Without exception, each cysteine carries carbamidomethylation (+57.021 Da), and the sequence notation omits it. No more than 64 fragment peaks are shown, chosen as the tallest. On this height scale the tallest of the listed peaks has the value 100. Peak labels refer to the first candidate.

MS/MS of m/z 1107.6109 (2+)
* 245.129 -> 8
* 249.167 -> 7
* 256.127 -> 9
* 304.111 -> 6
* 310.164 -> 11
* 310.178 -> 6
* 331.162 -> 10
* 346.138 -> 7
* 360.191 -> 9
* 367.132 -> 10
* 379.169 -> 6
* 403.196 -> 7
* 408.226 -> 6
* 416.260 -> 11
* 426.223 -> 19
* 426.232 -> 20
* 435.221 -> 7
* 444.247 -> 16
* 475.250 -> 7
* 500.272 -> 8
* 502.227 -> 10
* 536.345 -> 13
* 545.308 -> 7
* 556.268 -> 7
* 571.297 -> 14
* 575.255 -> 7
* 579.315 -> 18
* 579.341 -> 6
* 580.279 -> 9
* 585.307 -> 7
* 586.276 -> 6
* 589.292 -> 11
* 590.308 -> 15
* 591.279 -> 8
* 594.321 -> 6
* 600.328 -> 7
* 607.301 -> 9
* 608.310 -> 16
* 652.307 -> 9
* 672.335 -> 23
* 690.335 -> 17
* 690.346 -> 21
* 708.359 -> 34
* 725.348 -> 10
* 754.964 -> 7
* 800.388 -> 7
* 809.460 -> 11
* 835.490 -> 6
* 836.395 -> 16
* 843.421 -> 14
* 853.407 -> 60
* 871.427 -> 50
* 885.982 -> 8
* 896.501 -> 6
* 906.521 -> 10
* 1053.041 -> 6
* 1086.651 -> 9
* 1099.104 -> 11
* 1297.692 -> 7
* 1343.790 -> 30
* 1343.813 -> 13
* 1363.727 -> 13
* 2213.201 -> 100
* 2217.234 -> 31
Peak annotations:
256.127: b3-H2O
310.178: y2
331.162: b4
360.191: int YPV
426.232: b5-H2O
435.221: int GLYT
444.247: b5
536.345: y4
579.315: a6
589.292: b6-H2O
607.301: b6
690.346: b7-H2O
708.359: b7
835.490: y7
843.421: a8
853.407: b8-H2O
871.427: b8
885.982: y15++
906.521: y8
1099.104: parent-NH3++
1343.790: y12
Call: SSVGLYTYPVLQAADILIYK
Certainty: 90%
Could also be: none
PTMs: none | Elemental formula: C105H164N22O30 | Calculated mass: 2213.1984 Da | Precursor error: +4.0 ppm | Matched intensity: 42% | Cleavages seen: 9 of 19 | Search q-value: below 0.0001 | Protein match: Tryptophan--tRNA ligase (trpS, Q9AC05) | Organism: Caulobacter vibrioides | Measured neutral mass: 2213.207 Da

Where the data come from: Sample origin: Caulobacter vibrioides NA1000. Recorded for this sample: strain: NA1000; material: whole cells. Protease: trypsin. Data acquired on timsTOF Pro.